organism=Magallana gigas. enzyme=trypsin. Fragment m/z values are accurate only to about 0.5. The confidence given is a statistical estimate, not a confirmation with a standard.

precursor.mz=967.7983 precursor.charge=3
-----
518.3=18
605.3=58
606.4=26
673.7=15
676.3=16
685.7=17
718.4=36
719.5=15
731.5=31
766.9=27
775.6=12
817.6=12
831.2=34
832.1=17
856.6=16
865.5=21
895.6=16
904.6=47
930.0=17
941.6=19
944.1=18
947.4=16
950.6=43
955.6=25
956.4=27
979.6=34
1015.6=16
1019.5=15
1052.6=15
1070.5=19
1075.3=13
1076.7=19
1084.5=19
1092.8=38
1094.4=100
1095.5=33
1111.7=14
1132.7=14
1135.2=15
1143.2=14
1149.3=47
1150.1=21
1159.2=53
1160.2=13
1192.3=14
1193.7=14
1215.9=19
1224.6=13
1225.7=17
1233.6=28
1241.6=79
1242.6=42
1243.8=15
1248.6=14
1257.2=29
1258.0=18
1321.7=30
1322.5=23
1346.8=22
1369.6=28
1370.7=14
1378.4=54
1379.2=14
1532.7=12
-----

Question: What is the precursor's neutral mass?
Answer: The calculation (m/z − 1.00728) × 3 returns 2900.373 Da.

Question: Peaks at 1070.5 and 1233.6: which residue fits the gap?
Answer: Observed difference: 163.1. Matching residue: tyrosine (Y). Residue mass: 163.1.

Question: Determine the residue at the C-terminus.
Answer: K, lysine.

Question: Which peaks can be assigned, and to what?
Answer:
- 518.3: y_4
- 605.3: y_5 +S
- 718.4: y_6 +L
- 865.5: y_7 +F
- 979.6: y_8 +N
- 1094.4: y_9 +D
- 1241.6: y_10 +F
- 1369.6: y_11 +Q
- 856.6: b_7
- 955.6: b_8 +V
- 1070.5: b_9 +D
- 1233.6: b_10 +Y
- 1346.8: b_11 +I
- 731.5: b_12²⁺ +D
- 1532.7: b_13 +A
- 766.9: b_13²⁺
- 831.2: b_14²⁺ +Q
- 904.6: b_15²⁺ +F
- 1092.8: b_18²⁺ +DNF
- 1149.3: b_19²⁺ +L
- 1257.2: b_21²⁺ +SE
- 1321.7: b_22²⁺ +E
- 1378.4: b_23²⁺ +L
- 1224.6: y_10-NH3
- 1052.6: b_9-H2O
- 895.6: b_15-H2O²⁺
- 606.4: y_5 13C
- 719.5: y_6 13C
- 1095.5: y_9 13C
- 1242.6: y_10 13C
- 1370.7: y_11 13C

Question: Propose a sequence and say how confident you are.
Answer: {"EDSWKPIVDYIDAQFDNFLSEELK": "confident"}

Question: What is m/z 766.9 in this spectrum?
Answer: The ion b_13²⁺ accounts for m/z 766.9: the first 13 residues (EDSWKPIVDYIDA), charge 2+.

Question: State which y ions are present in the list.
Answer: y4, y5, y6, y7, y8, y9, y10 and y11.

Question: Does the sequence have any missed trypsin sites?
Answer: No missed cleavages.